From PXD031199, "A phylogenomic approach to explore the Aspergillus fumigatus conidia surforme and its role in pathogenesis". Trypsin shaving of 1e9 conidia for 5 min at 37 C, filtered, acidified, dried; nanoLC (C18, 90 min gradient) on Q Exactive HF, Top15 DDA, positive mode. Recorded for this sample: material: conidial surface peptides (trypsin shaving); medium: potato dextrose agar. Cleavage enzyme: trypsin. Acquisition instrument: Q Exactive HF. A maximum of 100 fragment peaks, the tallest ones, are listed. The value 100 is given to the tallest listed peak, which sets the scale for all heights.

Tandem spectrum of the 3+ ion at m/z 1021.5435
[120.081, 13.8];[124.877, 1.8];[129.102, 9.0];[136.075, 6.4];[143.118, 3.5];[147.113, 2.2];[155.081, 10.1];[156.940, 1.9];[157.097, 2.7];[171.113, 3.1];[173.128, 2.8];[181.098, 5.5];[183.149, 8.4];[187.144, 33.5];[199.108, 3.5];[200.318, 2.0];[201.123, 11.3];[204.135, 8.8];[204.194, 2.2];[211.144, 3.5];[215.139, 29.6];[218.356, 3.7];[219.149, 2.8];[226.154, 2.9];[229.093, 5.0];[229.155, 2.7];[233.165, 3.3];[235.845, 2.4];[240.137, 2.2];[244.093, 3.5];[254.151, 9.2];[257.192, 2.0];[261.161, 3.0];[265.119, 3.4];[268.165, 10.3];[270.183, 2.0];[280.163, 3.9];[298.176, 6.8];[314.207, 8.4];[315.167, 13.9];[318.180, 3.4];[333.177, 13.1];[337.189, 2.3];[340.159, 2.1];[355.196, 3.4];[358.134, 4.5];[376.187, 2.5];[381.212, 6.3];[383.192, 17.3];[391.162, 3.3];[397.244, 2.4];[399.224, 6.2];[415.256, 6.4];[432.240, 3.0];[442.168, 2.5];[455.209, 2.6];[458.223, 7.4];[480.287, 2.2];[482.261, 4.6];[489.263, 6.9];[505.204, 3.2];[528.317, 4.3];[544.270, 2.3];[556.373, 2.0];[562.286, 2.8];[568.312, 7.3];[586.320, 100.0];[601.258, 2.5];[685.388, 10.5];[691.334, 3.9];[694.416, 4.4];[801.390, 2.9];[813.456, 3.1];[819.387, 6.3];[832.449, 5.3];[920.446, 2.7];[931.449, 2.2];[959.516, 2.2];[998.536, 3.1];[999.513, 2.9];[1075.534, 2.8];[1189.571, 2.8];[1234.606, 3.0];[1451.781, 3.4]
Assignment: TIVTPTVTYEQPLGLFINNEFVPGVEGK, 0.99
Modified residues: none | Formula: C142H220N32O43 | Monoisotopic mass: 3061.6012 Da | Precursor error: +2.4 ppm | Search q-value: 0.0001 | Observed mass: 3061.609 Da | Specificity: one end was not made by the enzyme | Order not shown by the fragments: T1-I2, P5-I17, N19-E20
Interpreted peaks:
| m/z | ion |
|---|---|
| 147.113 | y1 |
| 204.135 | y2 |
| 333.177 | y3 |
| 432.240 | y4 |
| 489.263 | y5 |
| 586.320 | y6 |
| 685.388 | y7 |
| 832.449 | y8 |
| 1075.534 | y10 |
| 1189.571 | y11 |
| 215.139 | b2 |
| 314.207 | b3 |
| 415.256 | b4 |
| 129.102 | y1-H2O |
| 315.167 | y3-H2O |
| 568.312 | y6-H2O |
| 397.244 | b4-H2O |
| 694.416 | b7-H2O |
| 187.144 | a2 |
| 143.118 | internal LG-CO |
| 155.081 | internal PG |
| 157.097 | internal GV |
| 171.113 | internal LG |
| 173.128 | internal VT-CO |
| 181.098 | internal TP-H2O |
| 183.149 | internal PL-CO |
| 199.108 | internal TP |
| 201.123 | internal VT |
| 211.144 | internal PL |
| 229.093 | internal NN |
| 233.165 | internal LF-CO |
| 244.093 | internal NE |
| 254.151 | internal VPG |
| 261.161 | internal LF |
| 265.119 | internal TY |
| 268.165 | internal PLG |
| 298.176 | internal VTP |
| 318.180 | internal GLF |
| 358.134 | internal NNE |
| 376.187 | internal EFV |
| 383.192 | internal PGVE |
| 391.162 | internal NEF |
| 399.224 | internal VTPT |
| 505.204 | internal NNEF |
| 528.317 | internal PLGLF |
| 562.286 | internal PTVTY |
| 691.334 | internal PTVTYE |
| 120.081 | Imm-F |
| 136.075 | Imm-Y |